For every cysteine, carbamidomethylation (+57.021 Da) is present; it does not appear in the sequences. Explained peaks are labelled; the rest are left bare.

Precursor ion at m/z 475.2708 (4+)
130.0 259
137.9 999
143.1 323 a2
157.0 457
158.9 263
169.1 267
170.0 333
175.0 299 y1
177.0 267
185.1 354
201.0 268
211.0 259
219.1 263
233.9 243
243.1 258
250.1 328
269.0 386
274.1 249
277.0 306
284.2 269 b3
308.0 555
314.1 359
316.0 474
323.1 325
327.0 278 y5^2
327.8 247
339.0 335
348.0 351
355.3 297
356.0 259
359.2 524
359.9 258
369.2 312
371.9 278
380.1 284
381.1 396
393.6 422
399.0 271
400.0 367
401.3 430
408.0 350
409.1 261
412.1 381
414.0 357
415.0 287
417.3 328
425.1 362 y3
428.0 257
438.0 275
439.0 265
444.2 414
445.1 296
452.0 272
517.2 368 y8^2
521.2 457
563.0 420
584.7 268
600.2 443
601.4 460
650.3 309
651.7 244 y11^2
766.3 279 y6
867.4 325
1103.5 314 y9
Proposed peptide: GILEALVVAHENNIIHR [0.99]
Modified residues: none; Bonds covered: 8 of 16; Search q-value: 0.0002; Observed mass: 1897.054 Da; Residues whose order the peaks leave open: G1-L3, E4-L6, H10-E11, N13-I14, I15-H16

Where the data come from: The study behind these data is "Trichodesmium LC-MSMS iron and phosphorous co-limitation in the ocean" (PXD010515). Source organism: Trichodesmium erythraeum IMS101. The sample: strain: IMS101. The protease used was trypsin. Mass spectrometer used: Orbitrap Fusion. Fragments were measured at unit resolution, so match them within 0.5 m/z.